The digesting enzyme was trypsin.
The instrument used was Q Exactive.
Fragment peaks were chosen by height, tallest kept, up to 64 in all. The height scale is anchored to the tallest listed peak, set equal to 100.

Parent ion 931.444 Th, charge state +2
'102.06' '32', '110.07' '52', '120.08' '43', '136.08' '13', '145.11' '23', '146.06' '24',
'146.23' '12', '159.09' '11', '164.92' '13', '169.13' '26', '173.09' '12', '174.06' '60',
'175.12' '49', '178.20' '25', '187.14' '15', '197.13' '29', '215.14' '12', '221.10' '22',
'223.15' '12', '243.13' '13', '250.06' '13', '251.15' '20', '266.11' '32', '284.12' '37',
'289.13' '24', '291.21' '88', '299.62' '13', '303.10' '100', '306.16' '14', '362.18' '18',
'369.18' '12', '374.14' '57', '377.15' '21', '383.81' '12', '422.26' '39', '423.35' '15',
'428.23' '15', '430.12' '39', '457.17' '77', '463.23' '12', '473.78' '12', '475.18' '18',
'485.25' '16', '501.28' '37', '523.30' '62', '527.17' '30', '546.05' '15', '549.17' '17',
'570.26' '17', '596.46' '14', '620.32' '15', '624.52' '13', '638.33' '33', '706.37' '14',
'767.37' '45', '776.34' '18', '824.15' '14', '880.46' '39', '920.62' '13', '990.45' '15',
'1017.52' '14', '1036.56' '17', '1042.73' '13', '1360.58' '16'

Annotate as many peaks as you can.
y1 +K[iTRAQ4plex] 291.21, y2 +M 422.26, y3 +T 523.30, y4 +D 638.33, y5 +E 767.37, y6 +L 880.46, y7 +H 1017.52, b1 +[Acetyl]-M 174.06, b2 +E 303.10, b3 +A 374.14, b4 +T 475.18, y4-H2O 620.32, b4-H2O 457.17, b5-H2O 570.26, a1 146.06, AT internal 173.09, TL-CO internal 187.14, TL-H2O internal 197.13, TL internal 215.14, HL-CO internal 223.15, LE internal 243.13, HL internal 251.15, Imm-E 102.06, Imm-H 110.07, tag ion 145.11

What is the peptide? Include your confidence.
[Acetyl]-MEATLEQHLEDTMK[iTRAQ4plex]
Confidence: near certain

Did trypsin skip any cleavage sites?
No.

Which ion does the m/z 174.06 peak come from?
m/z 174.06 is identified as b1, representing the first residue (M), charge 1+.